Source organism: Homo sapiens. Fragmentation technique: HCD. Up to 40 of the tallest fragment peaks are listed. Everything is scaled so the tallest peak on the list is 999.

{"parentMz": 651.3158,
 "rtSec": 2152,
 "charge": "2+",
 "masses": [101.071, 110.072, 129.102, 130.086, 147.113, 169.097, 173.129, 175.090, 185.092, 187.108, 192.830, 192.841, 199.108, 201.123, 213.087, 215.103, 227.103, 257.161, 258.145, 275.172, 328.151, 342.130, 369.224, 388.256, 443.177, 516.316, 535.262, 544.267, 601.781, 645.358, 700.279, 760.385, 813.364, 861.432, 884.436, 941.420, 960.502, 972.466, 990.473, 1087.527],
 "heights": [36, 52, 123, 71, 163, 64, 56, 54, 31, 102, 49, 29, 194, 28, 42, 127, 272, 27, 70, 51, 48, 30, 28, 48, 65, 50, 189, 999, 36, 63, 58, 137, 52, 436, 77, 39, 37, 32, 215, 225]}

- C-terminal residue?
  K, that is, lysine.

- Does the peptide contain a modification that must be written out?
  No, nothing to report.

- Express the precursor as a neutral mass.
  1300.617 Da, where the mass equals 2 times (m/z − 1.00728).

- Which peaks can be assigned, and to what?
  {"y1 +K": 147.113, "y2 +Q": 275.172, "y3 +L": 388.256, "y4 +Q": 516.316, "y5 +E": 645.358, "y6 +D": 760.385, "y7 +T": 861.432, "y8 +E": 990.473, "y9 +P": 1087.527, "y9 2+": 544.267, "y10 2+ +D": 601.781, "b2 +VD": 215.103, "y1-H2O": 129.102, "y1-NH3": 130.086, "y2-H2O": 257.161, "y2-NH3": 258.145, "y8-H2O": 972.466, "y9-H2O 2+": 535.262, "a2": 187.108, "internal-DP-CO": 185.092, "internal-PE-CO": 199.108, "internal-DP": 213.087, "internal-PE": 227.103, "internal-PET": 328.151, "internal-DPE": 342.130, "internal-DPET": 443.177, "internal-PETDEQ": 700.279, "Q immonium": 101.071}

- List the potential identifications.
  VDPETDEQLQK - 0.99

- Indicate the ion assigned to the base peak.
  That's y9 2+ at m/z 544.267, in other words the last 9 residues (PETDEQLQK), charge 2+.

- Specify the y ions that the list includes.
  y1, y2, y3, y4, y5, y6, y7, y8, y9 and y10.